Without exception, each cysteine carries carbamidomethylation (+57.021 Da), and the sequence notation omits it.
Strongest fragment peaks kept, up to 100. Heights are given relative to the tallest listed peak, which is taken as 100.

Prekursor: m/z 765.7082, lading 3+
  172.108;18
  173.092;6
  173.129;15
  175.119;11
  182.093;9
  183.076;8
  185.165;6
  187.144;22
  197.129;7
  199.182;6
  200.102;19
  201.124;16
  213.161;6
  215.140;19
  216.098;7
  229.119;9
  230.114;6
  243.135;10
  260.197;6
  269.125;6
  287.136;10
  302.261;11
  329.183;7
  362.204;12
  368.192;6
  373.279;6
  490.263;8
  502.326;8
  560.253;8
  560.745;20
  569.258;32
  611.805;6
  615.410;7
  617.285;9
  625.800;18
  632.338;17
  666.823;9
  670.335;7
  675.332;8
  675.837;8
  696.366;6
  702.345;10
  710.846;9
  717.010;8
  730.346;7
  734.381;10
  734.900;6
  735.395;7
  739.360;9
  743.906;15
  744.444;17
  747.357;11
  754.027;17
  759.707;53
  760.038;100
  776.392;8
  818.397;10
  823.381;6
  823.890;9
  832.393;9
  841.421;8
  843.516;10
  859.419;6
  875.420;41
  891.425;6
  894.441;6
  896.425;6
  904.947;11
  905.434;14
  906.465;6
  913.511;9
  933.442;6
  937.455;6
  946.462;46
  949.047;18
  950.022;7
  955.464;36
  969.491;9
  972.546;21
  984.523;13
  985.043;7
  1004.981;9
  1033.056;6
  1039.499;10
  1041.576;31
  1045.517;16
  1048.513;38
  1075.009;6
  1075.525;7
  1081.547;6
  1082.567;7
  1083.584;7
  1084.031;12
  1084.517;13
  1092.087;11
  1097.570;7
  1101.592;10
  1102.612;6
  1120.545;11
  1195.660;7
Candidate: QASVTQELLEIVAGADAAQSGAK + a calcium ion in place of two protons (+37.947 Da) (site open)
P(correct): 0.90
Species: Ectocarpus siliculosus | Observed mass: 2294.103 Da
Annotation:
a2 172.108
y4-NH3 2+ 173.092
b2-H2O 182.093
b2-NH3 183.076
internal IV-CO 185.165
b2 200.102
y2-NH3 201.124
internal IV 213.161
internal EL-CO 215.140
internal QS 216.098
internal TQ 230.114
internal EL 243.135
b3-H2O 269.125
b3 287.136
internal VTQ 329.183
y4 362.204
b4-H2O 368.192
y5 490.263
y7 632.338
y20 3+ 670.335
y15-H2O 2+ 710.846
y8-NH3 730.346
y8 747.357
prec-H2O 3+ 759.707
prec-NH3 3+ 760.038
y16 2+ 776.392
y9 818.397
y17-NH3 2+ 832.393
y10 875.420
y18-NH3 2+ 896.425
y18 2+ 904.947
y11 946.462
y19 2+ 955.464
y20 2+ 1004.981
y21-H2O 2+ 1039.499
y12 1045.517
y21 2+ 1048.513
y22-H2O 2+ 1075.009
y22-NH3 2+ 1075.525
y22 2+ 1084.031

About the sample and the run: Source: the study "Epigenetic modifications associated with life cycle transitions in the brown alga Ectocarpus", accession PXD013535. organism=Ectocarpus siliculosus. Sample details: strain: Ec32; material: histones from isolated nuclei; extract: acid-extracted histones, SDS-PAGE gel band, protease digest. Peptides were generated by digestion with trypsin. Fragmentation was carried out by HCD, with Q Exactive HF-X as the instrument.